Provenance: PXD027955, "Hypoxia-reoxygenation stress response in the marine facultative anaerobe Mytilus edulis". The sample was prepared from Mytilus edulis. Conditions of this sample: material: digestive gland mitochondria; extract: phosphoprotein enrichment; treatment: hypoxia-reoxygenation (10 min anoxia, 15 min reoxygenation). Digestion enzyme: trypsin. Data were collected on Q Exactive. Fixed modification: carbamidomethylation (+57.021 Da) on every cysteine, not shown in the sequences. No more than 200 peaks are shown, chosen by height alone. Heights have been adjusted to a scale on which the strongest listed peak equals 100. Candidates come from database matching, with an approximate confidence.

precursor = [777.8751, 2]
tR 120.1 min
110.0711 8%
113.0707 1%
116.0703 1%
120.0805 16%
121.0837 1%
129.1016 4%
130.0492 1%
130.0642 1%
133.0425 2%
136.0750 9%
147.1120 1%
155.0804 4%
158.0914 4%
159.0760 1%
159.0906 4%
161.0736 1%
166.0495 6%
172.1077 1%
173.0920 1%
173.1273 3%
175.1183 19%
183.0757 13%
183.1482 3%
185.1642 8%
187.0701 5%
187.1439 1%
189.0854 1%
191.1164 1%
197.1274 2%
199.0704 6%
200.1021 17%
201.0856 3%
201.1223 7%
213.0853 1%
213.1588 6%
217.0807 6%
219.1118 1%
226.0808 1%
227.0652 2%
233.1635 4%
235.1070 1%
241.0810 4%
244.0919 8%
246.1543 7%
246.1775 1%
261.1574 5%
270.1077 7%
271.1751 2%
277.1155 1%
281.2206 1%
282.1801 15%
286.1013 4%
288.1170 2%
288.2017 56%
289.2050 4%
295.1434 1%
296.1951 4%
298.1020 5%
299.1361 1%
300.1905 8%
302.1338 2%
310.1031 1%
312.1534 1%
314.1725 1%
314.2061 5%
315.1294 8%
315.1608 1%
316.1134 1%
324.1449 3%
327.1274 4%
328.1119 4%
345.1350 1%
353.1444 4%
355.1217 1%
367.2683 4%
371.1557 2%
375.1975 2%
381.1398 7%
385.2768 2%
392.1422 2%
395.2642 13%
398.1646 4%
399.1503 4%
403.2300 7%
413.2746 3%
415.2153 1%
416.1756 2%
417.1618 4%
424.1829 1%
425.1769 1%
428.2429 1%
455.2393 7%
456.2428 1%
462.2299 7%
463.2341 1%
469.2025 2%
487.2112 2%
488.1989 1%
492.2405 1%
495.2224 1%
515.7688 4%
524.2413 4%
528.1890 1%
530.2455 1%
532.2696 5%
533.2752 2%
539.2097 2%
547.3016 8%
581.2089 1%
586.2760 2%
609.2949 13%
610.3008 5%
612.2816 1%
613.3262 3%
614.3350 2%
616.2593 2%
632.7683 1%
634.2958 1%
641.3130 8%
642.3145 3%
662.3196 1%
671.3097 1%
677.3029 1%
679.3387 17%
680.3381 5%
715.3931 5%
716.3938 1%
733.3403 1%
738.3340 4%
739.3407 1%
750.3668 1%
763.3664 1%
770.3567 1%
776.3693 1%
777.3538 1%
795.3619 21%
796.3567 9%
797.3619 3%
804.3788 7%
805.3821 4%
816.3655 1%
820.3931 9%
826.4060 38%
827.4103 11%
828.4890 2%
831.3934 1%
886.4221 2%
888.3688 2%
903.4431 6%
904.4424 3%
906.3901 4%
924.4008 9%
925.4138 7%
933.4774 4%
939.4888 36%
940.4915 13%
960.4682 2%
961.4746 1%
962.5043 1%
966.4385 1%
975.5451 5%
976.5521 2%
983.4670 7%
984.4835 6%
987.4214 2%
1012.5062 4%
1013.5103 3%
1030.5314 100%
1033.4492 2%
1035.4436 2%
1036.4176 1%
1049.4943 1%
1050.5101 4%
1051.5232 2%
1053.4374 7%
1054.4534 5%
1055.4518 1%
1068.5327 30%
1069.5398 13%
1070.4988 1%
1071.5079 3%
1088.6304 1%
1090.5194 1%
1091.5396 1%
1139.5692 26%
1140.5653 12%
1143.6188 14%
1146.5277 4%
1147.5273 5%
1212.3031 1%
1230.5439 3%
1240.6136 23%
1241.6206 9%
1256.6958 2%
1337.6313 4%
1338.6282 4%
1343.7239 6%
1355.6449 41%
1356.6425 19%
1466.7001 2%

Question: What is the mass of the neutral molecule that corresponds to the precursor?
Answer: That works out to 1553.736 Da: (m/z − 1.00728) × 2.

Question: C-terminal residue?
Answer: Arginine (R)

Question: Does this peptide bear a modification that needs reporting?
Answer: No, none.

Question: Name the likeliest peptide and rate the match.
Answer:
1) AQDTAELFFEDIR (99%)

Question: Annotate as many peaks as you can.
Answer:
- 120.08: imm. F
- 121.08: imm. F iso1
- 155.08: int. TA-H2O
- 158.09: y1-NH3
- 172.11: a2
- 173.09: int. TA
- 175.12: y1
- 183.08: b2-NH3
- 189.09: int. DT-CO
- 199.07: int. DT-H2O
- 200.10: b2
- 201.09: int. AE
- 217.08: int. DT
- 233.16: int. LF-CO
- 244.09: int. QD
- 261.16: int. LF
- 270.11: int. DTA-H2O
- 271.18: y2-NH3
- 277.12: int. FE
- 288.12: int. DTA
- 288.20: y2
- 289.21: y2 iso1
- 295.14: int. FF
- 298.10: b3-NH3
- 302.13: int. TAE
- 314.17: int. AEL
- 315.13: b3
- 392.14: int. FED
- 398.16: b4-H2O
- 399.15: b4-NH3
- 403.23: y3
- 415.22: int. TAEL
- 416.18: b4
- 417.16: int. DTAE
- 424.18: int. FFE
- 469.20: b5-H2O
- 487.21: b5
- 532.27: y4
- 533.28: y4 iso1
- 539.21: int. FFED
- 616.26: b6
- 679.34: y5
- 680.34: y5 iso1
- 826.41: y6
- 827.41: y6 iso1
- 939.49: y7
- 940.49: y7 iso1
- 1068.53: y8
- 1069.54: y8 iso1
- 1139.57: y9
- 1140.57: y9 iso1
- 1240.61: y10
- 1241.62: y10 iso1
- 1337.63: y11-H2O
- 1338.63: y11-H2O iso1
- 1355.64: y11
- 1356.64: y11 iso1

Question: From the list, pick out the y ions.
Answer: y1, y2, y3, y4, y5, y6, y7, y8, y9, y10 and y11.

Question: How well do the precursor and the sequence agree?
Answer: Theoretical m/z 777.8754; mass error -0.3 ppm.

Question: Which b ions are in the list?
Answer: b2, b3, b4, b5 and b6.